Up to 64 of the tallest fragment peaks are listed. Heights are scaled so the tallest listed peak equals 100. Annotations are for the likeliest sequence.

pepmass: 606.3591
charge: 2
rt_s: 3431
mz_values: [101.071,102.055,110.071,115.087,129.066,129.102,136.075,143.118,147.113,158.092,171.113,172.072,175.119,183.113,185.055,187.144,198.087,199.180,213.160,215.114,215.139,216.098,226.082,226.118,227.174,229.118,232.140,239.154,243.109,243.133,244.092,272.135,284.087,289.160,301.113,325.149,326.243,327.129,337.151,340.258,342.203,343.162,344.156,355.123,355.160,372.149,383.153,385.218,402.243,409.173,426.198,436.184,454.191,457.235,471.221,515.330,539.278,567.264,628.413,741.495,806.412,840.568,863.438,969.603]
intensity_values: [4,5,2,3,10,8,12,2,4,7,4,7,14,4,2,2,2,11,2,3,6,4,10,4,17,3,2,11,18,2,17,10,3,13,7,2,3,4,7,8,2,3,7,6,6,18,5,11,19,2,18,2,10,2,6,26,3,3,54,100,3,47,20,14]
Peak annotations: 101.07: a2; 102.06: imm(E); 129.07: b2; 143.12: int. IG-CO; 158.09: y1-NH3; 171.11: int. IG; 172.07: int. GN; 175.12: y1; 199.18: int. II-CO; 213.16: int. VI; 215.11: a3; 216.10: int. NE-CO; 226.08: b3-NH3; 227.17: int. II; 229.12: int. EV; 232.14: y2; 243.11: b3; 244.09: int. NE; 272.14: y3-NH3; 289.16: y3; 301.11: int. GNE; 325.15: int. NEV-H2O; 326.24: int. VII; 340.26: int. III; 342.20: int. EVI; 343.16: int. NEV; 344.16: a4; 355.12: b4-NH3; 372.15: b4; 385.22: y4-NH3; 402.24: y4; 454.19: b5-NH3; 471.22: b5; 515.33: y5; 628.41: y6; 741.50: y7; 840.57: y8; 969.60: y9
Best match: AGNEVIIIIGGR
Confidence: firm
Elemental formula: C53H94N16O16
Monoisotopic mass: 1210.7034 Da
Error: +0.2 ppm
Share of listed intensity explained: 78%
Bond coverage: 10 of 11
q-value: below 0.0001
Measured neutral mass: 1210.704 Da
Order not shown by the fragments: A1-G2

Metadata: Conditions of this sample: material: cell pellet. Digestion was done with trypsin. Instrument for these spectra: Q Exactive.